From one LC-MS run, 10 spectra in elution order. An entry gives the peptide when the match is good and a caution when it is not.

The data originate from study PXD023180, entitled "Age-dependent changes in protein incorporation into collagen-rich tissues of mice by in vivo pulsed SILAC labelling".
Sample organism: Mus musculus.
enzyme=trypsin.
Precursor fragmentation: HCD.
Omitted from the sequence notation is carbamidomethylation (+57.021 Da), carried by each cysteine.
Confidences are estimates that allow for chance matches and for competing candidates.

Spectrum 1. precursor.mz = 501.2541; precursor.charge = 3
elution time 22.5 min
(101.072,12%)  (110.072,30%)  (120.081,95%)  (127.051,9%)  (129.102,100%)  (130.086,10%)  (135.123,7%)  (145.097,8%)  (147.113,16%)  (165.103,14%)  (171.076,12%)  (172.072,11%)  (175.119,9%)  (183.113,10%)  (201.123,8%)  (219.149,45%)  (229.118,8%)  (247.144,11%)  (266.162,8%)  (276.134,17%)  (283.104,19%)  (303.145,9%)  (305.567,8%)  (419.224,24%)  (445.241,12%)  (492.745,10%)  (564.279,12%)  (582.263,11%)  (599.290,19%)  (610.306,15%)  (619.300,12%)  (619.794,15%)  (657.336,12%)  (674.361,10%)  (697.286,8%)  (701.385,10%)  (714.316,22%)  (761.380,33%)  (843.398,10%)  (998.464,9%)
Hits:
#1 VFQGNLDNN[+0.9840]SHKK: 0.30
#2 VFQGNLDN[+0.9840]NSHKK: 0.25
#3 none of these: 0.45
Positional isomers that this scan does not fully resolve.
Marked peaks, taking the likeliest candidate: 129.102 y1-H2O; 120.081 imm. F; 219.149 a2; 110.072 imm. H; 147.113 y1; 619.794 y11-NH3++; 619.300 y11-H2O++; 564.279 y10++; 101.072 imm. Q; 247.144 b2; 843.398 y7; 130.086 y1-NH3

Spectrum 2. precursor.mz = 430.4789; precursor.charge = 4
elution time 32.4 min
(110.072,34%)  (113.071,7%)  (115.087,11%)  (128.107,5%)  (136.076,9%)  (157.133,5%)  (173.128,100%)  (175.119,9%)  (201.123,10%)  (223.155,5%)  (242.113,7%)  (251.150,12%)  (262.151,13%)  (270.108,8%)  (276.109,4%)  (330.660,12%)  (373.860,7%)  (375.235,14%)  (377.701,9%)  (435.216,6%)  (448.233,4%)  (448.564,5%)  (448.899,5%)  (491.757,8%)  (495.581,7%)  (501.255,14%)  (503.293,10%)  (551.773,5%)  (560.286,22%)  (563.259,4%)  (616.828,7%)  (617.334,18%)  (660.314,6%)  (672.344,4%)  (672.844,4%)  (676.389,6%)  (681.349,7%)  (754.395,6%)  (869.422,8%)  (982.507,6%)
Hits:
#1 SLR[+0.9840]ELHLDHNQISR: 0.90
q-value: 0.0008
Marked peaks: 173.128 a2; 110.072 imm. H; 560.286 y9++; 617.334 y5; 375.235 y3; 262.151 y2; 251.150 internal LH; 503.293 y4; 201.123 b2; 175.119 y1; 377.701 y6++; 491.757 y8++; 869.422 y7; 616.828 y10++; 373.860 y9+++; 681.349 y11++; 982.507 y8; 435.216 y7++; 754.395 y6; 223.155 internal LH-CO; 551.773 y9-NH3++; 672.844 y11-H2O++ isotope; 672.344 y11-H2O++

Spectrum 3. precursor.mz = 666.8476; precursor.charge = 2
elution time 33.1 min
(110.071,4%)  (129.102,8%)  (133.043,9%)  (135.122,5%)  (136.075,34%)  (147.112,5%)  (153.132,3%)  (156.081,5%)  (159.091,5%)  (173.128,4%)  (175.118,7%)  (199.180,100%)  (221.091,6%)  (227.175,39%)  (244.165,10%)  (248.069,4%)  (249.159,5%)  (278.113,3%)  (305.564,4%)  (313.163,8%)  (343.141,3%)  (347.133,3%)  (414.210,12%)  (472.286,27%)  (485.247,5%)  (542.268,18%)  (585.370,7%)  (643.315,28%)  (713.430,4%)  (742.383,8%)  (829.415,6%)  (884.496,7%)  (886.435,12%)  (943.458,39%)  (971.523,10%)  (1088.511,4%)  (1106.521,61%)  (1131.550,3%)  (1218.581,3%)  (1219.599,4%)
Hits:
#1 IIYGGSVTGATCK[+6.0201]: 0.99
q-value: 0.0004
Marked peaks: 199.180 a2; 1106.521 y11; 227.175 b2; 943.458 y10; 136.075 imm. Y; 643.315 y6; 542.268 y5; 886.435 y9; 414.210 y3; 133.043 imm. C(cam); 313.163 y2; 742.383 y7; 221.091 internal YG; 829.415 y8; 135.122 y1-H2O; 485.247 y4; 1088.511 y11-H2O; 1219.599 y12; 153.132 y1; 278.113 internal YGG

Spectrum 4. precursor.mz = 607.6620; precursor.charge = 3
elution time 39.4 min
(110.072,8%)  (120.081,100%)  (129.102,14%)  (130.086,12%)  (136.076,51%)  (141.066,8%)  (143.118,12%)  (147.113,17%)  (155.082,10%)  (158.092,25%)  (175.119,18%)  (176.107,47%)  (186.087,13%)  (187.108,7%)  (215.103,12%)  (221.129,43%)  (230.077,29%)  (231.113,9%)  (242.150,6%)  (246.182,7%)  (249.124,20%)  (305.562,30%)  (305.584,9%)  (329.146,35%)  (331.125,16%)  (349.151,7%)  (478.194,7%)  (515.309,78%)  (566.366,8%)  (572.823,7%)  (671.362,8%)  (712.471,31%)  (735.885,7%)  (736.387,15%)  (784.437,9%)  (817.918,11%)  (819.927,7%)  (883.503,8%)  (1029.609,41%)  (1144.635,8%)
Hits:
#1 FTNDVVDPGYPKQIVK selected as M+1: 0.90
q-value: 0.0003
Marked peaks: 120.081 imm. F; 515.309 y9++; 136.076 imm. Y; 221.129 a2; 1029.609 y9; 329.146 internal NDV; 712.471 y6; 230.077 internal ND; 249.124 b2; 147.113 y1; 331.125 internal TND; 129.102 y1-H2O; 130.086 y1-NH3; 215.103 internal DV; 155.082 internal PG; 231.113 b2-H2O; 1144.635 y10; 566.366 internal PKQIV; 246.182 y2; 572.823 y10++; 478.194 b4; 187.108 internal DV-CO; 242.150 internal QI

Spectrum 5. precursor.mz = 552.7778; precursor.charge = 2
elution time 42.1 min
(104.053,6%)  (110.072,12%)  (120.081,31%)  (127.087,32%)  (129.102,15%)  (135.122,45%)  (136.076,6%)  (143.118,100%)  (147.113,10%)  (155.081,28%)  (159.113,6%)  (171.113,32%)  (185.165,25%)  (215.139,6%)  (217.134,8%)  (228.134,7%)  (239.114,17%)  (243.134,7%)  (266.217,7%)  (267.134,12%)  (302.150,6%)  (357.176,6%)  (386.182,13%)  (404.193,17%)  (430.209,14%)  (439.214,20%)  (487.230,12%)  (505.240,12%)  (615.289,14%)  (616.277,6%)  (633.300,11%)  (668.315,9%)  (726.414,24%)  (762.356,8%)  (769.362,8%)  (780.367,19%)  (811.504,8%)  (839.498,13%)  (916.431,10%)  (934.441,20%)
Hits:
#1 AVGPFQTHTF: 0.99
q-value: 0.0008; Cleavage: one end was not made by the enzyme
Marked peaks: 143.118 a2; 171.113 b2; 127.087 internal GP-CO; 120.081 imm. F; 155.081 internal GP; 439.214 y7++; 934.441 y8; 780.367 y6; 239.114 internal TH; 404.193 y3; 430.209 y7-H2O++; 615.289 y5-H2O; 386.182 y3-H2O; 505.240 y4; 110.072 imm. H; 487.230 y4-H2O; 267.134 y2; 633.300 y5; 916.431 y8-H2O; 762.356 y6-H2O; 228.134 b3; 302.150 internal GPF; 616.277 y5-NH3

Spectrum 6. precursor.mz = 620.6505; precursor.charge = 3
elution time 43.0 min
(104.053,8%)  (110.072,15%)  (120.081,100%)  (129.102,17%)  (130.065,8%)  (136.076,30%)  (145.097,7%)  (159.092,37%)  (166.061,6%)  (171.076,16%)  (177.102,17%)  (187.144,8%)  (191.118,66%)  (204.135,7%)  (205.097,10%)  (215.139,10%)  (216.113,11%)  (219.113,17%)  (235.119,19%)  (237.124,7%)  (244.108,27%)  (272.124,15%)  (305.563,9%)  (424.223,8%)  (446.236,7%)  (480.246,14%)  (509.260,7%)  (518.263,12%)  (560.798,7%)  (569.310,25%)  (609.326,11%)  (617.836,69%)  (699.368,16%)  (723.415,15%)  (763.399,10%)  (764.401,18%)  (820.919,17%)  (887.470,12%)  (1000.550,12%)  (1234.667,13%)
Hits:
#1 AFGWYPHLGRLDNQGK selected as M+1: 0.99
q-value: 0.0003
Marked peaks: 120.081 imm. F; 617.836 y11++; 191.118 a2; 159.092 imm. W; 136.076 imm. Y; 244.108 internal GW; 569.310 y10++; 235.119 internal PH; 177.102 internal FG-CO; 820.919 y14++; 219.113 b2; 129.102 y1-H2O; 699.368 y12++; 110.072 imm. H; 1234.667 y11; 1000.550 y9; 887.470 y8; 216.113 internal GW-CO; 609.326 y11-NH3++; 205.097 internal FG; 446.236 y4; 204.135 y2; 560.798 y10-NH3++

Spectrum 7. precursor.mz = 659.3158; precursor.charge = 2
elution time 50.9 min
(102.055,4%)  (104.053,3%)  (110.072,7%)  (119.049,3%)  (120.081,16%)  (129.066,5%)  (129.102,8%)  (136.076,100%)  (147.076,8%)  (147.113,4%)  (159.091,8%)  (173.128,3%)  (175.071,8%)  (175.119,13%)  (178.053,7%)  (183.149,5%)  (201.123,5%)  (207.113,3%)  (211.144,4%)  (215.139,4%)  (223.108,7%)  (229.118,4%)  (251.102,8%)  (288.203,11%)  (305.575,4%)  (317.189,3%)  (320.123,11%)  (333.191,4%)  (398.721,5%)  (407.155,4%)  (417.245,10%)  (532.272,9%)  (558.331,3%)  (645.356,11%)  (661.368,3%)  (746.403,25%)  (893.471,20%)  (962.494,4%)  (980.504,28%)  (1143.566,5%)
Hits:
#1 SSYSFTLDELR: 0.90
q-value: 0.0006; Cleavage: one end was not made by the enzyme
Marked peaks: 136.076 imm. Y; 980.504 y8; 746.403 y6; 893.471 y7; 120.081 imm. F; 175.119 y1; 645.356 y5; 320.123 b3-H2O; 288.203 y2; 417.245 y3; 532.272 y4; 147.076 a2; 251.102 internal SY; 175.071 b2; 223.108 internal SY-CO; 201.123 internal LD-CO; 1143.566 y9; 407.155 b4-H2O; 102.055 imm. E; 229.118 internal LD; 215.139 internal TL; 962.494 y8-H2O

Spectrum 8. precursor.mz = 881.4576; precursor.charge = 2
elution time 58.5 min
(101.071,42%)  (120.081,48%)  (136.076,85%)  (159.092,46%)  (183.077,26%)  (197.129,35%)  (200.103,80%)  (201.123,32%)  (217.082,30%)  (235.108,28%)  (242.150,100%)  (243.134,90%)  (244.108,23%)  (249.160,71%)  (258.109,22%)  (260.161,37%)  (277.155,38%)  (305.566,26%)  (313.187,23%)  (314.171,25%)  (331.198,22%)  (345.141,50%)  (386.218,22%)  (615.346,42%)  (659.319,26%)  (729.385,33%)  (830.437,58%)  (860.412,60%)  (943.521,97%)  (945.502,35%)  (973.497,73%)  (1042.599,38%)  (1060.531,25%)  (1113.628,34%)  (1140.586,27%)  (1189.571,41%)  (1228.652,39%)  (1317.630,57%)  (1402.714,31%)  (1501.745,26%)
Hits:
#1 FSLDADAVLTNPETLR: 0.99
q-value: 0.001; Cleavage: one end was not made by the enzyme
Marked peaks: 943.521 y8; 830.437 y7; 120.081 imm. F; 615.346 y5; 1228.652 y11; 1113.628 y10; 729.385 y6; 235.108 b2; 258.109 internal ADA

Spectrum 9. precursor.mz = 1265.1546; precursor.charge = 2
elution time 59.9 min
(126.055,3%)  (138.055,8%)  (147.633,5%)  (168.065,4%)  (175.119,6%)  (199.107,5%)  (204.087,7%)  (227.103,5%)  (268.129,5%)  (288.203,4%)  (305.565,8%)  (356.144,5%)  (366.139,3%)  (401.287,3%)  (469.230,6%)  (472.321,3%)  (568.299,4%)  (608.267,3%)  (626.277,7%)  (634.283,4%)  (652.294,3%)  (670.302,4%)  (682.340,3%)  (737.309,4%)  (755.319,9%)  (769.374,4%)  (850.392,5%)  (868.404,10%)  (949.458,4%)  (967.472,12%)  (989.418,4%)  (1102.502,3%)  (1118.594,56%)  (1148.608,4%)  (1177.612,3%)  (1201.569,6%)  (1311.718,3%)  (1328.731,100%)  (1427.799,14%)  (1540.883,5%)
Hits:
#1 YAPTSGGPEELVPIPGNTNYAILR: 0.90
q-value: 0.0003; Cleavage: one end was not made by the enzyme
Marked peaks: 1328.731 y12; 1118.594 y10; 1427.799 y13; 175.119 y1; 469.230 internal PEEL; 1201.569 b12; 356.144 internal PEE; 1540.883 y14; 199.107 internal PT; 227.103 internal PE; 568.299 internal PEELV; 634.283 b7; 288.203 y2; 989.418 b10; 1102.502 b11; 472.321 y4; 401.287 y3

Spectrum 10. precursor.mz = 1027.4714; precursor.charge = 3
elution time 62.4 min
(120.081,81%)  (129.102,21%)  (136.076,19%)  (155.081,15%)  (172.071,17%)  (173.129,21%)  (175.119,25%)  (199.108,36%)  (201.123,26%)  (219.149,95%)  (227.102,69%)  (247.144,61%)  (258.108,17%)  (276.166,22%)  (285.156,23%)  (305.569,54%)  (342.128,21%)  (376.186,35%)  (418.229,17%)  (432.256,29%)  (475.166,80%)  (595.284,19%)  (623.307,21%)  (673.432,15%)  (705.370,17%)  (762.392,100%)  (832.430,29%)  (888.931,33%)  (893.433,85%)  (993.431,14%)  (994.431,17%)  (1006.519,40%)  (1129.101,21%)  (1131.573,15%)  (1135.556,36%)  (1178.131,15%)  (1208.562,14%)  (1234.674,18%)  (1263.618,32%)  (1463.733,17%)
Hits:
#1 FVEYCDMNNDKSITVQELMGCLGVTR selected as M+1: 0.85
#2 none of these: 0.15
Marked peaks: 762.392 y7; 219.149 a2; 893.433 y8; 120.081 imm. F; 247.144 b2; 1006.519 y9; 1135.556 y10; 376.186 b3; 1263.618 y11; 832.430 y15++; 432.256 y4; 201.123 internal SI; 175.119 y1; 276.166 y2; 173.129 internal SI-CO; 623.307 y11-H2O++; 136.076 imm. Y; 258.108 internal QE; 705.370 y6; 1463.733 y13